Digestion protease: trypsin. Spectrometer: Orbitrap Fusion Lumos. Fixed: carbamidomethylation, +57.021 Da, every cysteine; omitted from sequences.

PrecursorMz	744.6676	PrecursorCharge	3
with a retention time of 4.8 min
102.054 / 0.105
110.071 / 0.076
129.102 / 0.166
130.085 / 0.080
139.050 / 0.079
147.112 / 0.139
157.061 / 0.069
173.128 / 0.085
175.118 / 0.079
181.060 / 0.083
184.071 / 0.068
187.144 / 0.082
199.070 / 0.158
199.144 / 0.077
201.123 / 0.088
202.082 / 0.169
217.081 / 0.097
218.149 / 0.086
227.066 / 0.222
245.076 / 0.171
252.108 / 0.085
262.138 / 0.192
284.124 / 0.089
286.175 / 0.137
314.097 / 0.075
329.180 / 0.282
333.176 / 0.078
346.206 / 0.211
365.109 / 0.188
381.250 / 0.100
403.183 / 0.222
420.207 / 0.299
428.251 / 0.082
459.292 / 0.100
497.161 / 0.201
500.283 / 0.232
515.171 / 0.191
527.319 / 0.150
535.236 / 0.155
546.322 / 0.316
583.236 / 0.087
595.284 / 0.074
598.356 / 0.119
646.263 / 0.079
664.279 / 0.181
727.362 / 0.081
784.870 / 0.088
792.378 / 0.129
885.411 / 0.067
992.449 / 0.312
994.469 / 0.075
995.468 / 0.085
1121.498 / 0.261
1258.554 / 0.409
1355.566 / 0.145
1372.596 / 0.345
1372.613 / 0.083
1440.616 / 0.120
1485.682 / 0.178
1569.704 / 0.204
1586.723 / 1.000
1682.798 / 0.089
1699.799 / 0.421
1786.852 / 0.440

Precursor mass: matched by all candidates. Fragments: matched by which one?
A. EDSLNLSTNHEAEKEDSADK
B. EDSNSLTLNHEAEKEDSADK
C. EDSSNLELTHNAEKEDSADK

EDSNSLTLNHEAEKEDSADK, option B. Matched b and y ions stand at 15 for A, 20 for B and 15 for C.

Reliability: near certain, 99%
What each peak is: 102.054 (a1+); 110.071 (imm. H); 129.102 (y1-H2O+); 130.085 (y1-NH3+); 147.112 (y1+); 173.128 (internal SL-CO); 184.071 (internal SN-H2O); 201.123 (internal SL); 202.082 (internal SN); 217.081 (a2+); 227.066 (b2-H2O+); 245.076 (b2+); 252.108 (internal NH); 262.138 (y2+); 314.097 (b3-H2O+); 329.180 (internal TLN); 333.176 (y3+); 403.183 (y4-NH3+); 420.207 (y4+); 515.171 (b5-H2O+); 535.236 (y5+); 646.263 (b6+); 664.279 (y6+); 784.870 (b14++); 792.378 (y7+); 885.411 (y16-NH3++); 992.449 (y9+); 994.469 (y18++); 1121.498 (y10+); 1258.554 (y11+); 1355.566 (y12-NH3+); 1372.596 (y12+); 1440.616 (b13+); 1485.682 (y13+); 1569.704 (y14-NH3+); 1586.723 (y14+); 1682.798 (y15-NH3+); 1699.799 (y15+); 1786.852 (y16+)